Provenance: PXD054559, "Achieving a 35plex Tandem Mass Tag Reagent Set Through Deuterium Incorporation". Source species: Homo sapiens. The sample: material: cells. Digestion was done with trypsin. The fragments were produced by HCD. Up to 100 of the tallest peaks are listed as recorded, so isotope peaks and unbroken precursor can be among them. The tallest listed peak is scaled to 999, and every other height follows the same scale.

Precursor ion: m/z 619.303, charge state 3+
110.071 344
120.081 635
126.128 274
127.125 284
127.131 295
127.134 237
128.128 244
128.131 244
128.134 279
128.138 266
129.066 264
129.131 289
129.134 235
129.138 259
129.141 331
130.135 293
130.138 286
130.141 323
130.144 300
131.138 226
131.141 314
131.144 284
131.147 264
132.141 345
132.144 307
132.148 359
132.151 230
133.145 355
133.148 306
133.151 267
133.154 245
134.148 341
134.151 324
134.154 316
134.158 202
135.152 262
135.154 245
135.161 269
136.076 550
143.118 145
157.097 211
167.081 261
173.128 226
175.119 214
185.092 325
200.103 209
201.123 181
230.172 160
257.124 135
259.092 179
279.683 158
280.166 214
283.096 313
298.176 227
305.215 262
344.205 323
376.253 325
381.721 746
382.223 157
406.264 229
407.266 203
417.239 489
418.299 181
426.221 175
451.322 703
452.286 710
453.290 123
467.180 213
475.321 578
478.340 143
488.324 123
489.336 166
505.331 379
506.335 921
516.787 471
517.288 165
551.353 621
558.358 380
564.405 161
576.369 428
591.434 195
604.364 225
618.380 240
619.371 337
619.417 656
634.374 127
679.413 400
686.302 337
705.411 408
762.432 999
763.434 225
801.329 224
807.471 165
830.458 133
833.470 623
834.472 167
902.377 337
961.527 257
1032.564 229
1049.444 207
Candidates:
1. [+304.2071]-AVTEGAQAVEEPSIC[+47.9847] [possible]
Explained peaks:
283.096: y(2)
467.180: y(4)
376.253: b(1)
475.321: b(2)
576.369: b(3)
705.411: b(4)
762.432: b(5)
833.470: b(6)
961.527: b(7)
1032.564: b(8)
558.358: b(3)-H2O
257.124: internal-GAQ
280.166: internal-PSI-H2O
298.176: internal-PSI
305.215: cleaved tag
126.128: tag reporter
127.125: tag reporter
127.131: tag reporter
127.134: tag reporter
128.128: tag reporter
128.131: tag reporter
128.134: tag reporter
128.138: tag reporter
129.131: tag reporter
129.134: tag reporter
129.138: tag reporter
129.141: tag reporter
130.135: tag reporter
130.138: tag reporter
130.141: tag reporter
130.144: tag reporter
131.138: tag reporter
131.141: tag reporter
131.144: tag reporter
131.147: tag reporter
132.141: tag reporter
132.144: tag reporter
132.148: tag reporter
132.151: tag reporter
133.145: tag reporter
133.148: tag reporter
133.151: tag reporter
133.154: tag reporter
134.148: tag reporter
134.151: tag reporter
134.154: tag reporter
134.158: tag reporter
135.152: tag reporter
135.154: tag reporter
135.161: tag reporter
763.434: b(5) iso1
834.472: b(6) iso1